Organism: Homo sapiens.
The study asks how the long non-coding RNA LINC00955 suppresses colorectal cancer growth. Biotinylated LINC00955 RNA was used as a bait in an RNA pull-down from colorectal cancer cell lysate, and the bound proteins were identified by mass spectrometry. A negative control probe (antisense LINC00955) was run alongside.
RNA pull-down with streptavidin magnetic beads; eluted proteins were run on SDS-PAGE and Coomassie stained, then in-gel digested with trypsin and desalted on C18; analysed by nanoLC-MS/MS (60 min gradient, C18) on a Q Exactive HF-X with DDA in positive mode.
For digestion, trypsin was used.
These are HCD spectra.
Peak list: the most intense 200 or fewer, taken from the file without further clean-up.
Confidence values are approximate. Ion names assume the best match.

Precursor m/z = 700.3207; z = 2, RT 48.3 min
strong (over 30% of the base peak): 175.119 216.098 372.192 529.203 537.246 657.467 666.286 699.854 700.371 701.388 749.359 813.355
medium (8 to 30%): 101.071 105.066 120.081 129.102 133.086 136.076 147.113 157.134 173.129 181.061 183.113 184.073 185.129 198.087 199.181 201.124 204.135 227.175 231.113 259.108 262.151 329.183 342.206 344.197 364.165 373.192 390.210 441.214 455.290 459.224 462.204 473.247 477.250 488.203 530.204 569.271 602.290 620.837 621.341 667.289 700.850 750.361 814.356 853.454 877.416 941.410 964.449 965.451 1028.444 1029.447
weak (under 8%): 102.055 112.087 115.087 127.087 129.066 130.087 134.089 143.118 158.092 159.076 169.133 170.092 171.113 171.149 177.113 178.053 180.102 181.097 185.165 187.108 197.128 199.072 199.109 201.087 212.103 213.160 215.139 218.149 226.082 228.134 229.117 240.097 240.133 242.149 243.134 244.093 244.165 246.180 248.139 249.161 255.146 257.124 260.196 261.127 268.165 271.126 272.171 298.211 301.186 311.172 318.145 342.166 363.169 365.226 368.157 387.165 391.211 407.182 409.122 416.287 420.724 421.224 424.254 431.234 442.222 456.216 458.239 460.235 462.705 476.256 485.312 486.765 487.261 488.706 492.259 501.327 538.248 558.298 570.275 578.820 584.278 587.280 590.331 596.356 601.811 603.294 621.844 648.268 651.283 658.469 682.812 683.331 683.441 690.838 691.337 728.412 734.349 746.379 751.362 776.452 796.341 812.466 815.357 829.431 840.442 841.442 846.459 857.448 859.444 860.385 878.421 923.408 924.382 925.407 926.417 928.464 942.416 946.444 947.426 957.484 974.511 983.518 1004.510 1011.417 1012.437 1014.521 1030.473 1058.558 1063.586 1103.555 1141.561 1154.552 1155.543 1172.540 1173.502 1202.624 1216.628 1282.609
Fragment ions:
- 175.119: y1 +R
- 262.151: y2 +S
- 390.210: y3 +Q
- 537.246: y4 +M(ox)
- 666.286: y5 +E
- 813.355: y6 +F
- 407.182: y6++
- 941.410: y7 +Q
- 1028.444: y8 +S
- 259.108: b2 +(pyro)-QF
- 372.192: b3 +L
- 459.224: b4 +S
- 587.280: b5 +Q
- 734.349: b6 +F
- 158.092: y1-NH3
- 473.247: y4-CH4SO
- 602.290: y5-CH4SO
- 749.359: y6-CH4SO
- 877.416: y7-CH4SO
- 923.408: y7-H2O
- 924.382: y7-NH3
- 462.204: y7-H2O++
- 964.449: y8-CH4SO
- 1011.417: y8-NH3
- 441.214: b4-H2O
- 569.271: b5-H2O
- 231.113: a2
- 344.197: a3
- 311.172: int LSQ-H2O
- 329.183: int LSQ
- 363.169: int SQF
- 101.071: imm(Q)
- 102.055: imm(E)
- 112.087: imm(R-NH3)
- 120.081: imm(F)
- 373.192: b3 isotope
- 391.211: y3 isotope
- 462.705: y7-H2O++ isotope
- 538.248: y4 isotope
- 570.275: b5-H2O isotope
- 603.294: y5-CH4SO isotope
- 667.289: y5 isotope
- 750.361: y6-CH4SO isotope
- 751.362: y6-CH4SO 2nd isotope
- 814.356: y6 isotope
- 815.357: y6 2nd isotope
- 878.421: y7-CH4SO isotope
- 942.416: y7 isotope
- 965.451: y8-CH4SO isotope
- 1029.447: y8 isotope
Possible peptides:
  (pyro)-QFLSQFEM(ox)QSR, 99%
Calculated monoisotopic mass: 1398.6238 Da | Precursor mass error: +2.2 ppm | Explained intensity: 40% | Backbone bonds with an ion: 9 of 10 | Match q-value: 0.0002 | Protein match: Cleavage and polyadenylation specificity factor subunit 6 (CPSF6, Q16630) | Protein's organism: Homo sapiens | Precursor neutral mass: 1398.627 Da